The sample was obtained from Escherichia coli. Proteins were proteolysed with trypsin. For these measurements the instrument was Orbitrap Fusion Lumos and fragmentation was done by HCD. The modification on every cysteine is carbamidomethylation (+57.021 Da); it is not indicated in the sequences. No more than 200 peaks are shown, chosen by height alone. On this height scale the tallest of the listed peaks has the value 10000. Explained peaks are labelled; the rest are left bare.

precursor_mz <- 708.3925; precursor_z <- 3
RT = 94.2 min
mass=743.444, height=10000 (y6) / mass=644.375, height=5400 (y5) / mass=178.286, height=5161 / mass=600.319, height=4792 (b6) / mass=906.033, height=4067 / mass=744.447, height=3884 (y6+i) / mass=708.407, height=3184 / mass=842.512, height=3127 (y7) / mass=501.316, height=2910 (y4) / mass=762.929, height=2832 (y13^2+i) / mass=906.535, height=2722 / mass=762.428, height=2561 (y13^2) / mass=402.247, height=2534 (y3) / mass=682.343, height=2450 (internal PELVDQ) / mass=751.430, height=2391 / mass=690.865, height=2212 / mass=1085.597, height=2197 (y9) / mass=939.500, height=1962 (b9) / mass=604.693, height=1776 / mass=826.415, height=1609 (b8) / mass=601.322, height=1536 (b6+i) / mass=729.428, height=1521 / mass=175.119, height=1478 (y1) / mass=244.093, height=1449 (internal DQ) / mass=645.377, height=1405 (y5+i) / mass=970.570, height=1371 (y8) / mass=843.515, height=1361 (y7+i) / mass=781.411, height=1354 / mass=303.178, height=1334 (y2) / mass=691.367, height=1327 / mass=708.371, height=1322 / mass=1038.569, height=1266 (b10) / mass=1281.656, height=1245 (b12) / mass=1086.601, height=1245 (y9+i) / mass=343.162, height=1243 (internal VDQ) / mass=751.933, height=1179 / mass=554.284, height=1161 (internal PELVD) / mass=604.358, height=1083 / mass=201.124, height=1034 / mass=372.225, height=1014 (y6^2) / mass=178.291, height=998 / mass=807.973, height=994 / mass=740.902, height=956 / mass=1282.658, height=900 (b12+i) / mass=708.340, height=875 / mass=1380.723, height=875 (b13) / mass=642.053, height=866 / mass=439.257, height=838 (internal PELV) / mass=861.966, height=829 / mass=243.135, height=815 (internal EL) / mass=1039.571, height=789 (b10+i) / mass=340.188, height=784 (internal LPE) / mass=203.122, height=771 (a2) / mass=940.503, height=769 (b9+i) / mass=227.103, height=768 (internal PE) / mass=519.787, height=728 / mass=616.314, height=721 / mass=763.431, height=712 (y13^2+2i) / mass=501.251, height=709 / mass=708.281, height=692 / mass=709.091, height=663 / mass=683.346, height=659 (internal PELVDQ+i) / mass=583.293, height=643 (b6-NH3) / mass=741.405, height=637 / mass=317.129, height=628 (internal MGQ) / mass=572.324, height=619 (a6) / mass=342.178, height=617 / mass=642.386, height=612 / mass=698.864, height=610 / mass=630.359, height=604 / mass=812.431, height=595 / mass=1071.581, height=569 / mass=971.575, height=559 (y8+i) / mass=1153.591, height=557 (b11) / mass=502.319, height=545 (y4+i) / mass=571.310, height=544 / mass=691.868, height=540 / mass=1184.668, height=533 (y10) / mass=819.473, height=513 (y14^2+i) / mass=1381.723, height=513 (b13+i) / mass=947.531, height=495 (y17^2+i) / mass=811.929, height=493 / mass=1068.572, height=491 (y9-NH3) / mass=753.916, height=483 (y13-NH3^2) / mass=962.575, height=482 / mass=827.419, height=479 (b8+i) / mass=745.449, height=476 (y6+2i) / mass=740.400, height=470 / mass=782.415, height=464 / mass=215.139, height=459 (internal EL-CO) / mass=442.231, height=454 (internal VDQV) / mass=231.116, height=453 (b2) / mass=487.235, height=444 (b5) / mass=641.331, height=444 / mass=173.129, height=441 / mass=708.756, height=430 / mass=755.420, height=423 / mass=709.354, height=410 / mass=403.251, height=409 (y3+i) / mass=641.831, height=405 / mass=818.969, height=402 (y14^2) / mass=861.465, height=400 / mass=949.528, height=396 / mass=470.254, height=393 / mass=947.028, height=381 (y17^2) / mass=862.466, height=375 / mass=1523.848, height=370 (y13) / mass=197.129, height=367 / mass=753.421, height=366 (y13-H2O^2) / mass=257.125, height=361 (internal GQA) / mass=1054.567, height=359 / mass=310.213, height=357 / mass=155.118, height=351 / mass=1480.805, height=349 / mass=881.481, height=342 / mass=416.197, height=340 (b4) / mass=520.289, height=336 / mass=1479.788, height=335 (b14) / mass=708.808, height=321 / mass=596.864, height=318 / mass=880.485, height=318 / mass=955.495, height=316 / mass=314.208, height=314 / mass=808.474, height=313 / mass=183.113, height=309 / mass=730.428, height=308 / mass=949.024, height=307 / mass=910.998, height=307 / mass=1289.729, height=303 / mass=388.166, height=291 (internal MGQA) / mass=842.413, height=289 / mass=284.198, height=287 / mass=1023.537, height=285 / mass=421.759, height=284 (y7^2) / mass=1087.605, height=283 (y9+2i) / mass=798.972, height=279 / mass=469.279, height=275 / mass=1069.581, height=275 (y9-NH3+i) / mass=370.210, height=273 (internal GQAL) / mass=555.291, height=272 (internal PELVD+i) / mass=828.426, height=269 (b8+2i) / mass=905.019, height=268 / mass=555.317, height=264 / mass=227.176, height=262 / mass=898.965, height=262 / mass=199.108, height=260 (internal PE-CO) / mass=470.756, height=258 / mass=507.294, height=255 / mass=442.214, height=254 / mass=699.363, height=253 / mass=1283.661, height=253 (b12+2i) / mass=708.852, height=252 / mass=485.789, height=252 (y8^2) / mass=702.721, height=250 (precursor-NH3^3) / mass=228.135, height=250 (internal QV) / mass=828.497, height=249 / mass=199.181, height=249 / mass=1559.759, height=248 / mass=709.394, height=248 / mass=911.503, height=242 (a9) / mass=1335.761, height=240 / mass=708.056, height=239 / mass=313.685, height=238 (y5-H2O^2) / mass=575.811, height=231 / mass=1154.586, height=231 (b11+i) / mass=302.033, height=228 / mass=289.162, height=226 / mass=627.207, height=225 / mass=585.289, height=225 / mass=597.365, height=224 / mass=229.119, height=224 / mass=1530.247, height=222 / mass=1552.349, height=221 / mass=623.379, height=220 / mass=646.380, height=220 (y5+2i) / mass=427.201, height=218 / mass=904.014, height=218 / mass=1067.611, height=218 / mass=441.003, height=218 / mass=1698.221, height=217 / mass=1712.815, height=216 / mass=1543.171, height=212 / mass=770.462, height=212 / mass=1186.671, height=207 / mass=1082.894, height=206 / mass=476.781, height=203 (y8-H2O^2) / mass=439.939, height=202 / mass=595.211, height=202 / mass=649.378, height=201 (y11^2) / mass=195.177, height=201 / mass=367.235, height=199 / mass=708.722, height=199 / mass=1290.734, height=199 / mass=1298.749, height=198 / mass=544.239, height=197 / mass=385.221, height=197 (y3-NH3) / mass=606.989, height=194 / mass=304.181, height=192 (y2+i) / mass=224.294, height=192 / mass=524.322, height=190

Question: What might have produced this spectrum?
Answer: VMGQALPELVDQVVE[+14.0157]VVQR - 0.90

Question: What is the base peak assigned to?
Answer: At m/z 743.444: y6, corresponding to the last 6 residues (VEVVQR), charge 1+.

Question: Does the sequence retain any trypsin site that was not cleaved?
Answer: No, none.